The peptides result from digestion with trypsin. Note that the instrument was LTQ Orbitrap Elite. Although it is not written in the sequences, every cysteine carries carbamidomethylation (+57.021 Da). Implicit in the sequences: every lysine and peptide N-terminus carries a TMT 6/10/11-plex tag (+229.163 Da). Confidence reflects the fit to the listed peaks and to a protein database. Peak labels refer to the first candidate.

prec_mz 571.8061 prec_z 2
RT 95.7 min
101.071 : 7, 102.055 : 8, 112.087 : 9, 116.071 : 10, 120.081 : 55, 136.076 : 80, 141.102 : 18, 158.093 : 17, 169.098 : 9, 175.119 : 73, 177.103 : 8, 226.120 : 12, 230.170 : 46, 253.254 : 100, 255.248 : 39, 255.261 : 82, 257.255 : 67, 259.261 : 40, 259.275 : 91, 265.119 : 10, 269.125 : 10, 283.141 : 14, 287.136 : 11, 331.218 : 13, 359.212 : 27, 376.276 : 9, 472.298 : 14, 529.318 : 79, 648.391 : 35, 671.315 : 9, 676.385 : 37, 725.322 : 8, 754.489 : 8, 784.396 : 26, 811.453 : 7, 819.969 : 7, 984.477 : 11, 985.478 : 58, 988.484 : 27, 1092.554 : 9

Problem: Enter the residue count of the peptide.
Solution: Number of residues: 7.

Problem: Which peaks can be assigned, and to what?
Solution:
102.055,E immonium
112.087,R-NH3 immonium
120.081,F immonium
136.076,Y immonium
158.093,y_1-NH3+
175.119,y_1+
230.170,cleaved tag
287.136,y_2-NH3+
331.218,a_1+
359.212,b_1+
472.298,b_2+
529.318,b_3+
648.391,a_4+
671.315,y_5+
676.385,b_4+
784.396,y_6+

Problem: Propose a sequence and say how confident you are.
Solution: ELGFYER, probability 95%

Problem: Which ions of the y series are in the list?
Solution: y1, y5 and y6.